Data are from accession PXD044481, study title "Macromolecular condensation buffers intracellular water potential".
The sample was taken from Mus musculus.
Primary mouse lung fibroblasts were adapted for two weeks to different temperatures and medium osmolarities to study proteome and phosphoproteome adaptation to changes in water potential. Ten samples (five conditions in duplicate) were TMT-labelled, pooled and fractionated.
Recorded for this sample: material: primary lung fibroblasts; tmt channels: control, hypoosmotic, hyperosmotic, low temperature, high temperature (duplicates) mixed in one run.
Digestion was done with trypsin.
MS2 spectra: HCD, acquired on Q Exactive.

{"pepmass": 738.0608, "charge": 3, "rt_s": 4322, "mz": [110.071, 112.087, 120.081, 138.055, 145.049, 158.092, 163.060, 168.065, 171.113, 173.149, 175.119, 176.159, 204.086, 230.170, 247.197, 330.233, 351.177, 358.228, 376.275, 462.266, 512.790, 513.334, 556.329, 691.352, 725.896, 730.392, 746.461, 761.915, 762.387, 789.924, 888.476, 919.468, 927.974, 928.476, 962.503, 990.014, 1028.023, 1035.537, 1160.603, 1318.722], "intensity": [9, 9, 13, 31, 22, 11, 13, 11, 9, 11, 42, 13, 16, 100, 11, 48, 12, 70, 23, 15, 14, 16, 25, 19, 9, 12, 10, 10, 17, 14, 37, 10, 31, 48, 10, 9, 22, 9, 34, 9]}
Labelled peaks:
ion	m/z
y1 +R	175.119
y6	691.352
y7 +A	762.387
y9 +SL	962.503
y11 +PT	1160.603
y17^2	927.974
b1 +(+229.16)-Q	358.228
b3 +PT	556.329
b6^2 +PNR	462.266
b11^2	725.896
b13^2 +AG	789.924
y1-NH3	158.092
y17-NH3^2	919.468
b7-NH3	1035.537
a1	330.233
imm. R-NH3	112.087
imm. F	120.081
intact tag	230.170
y17^2 iso1	928.476
Suggested sequence: (+229.16)-QPTPNREPTSLAGPSQFR
Posterior probability: 99%
Mods: a TMT 6/10/11-plex tag on the N-terminus
Error: +0.3 ppm
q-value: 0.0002
From protein: Smoothelin (Smtn, Q921U8)
Location: 307-324
Neutral mass: 2211.161 Da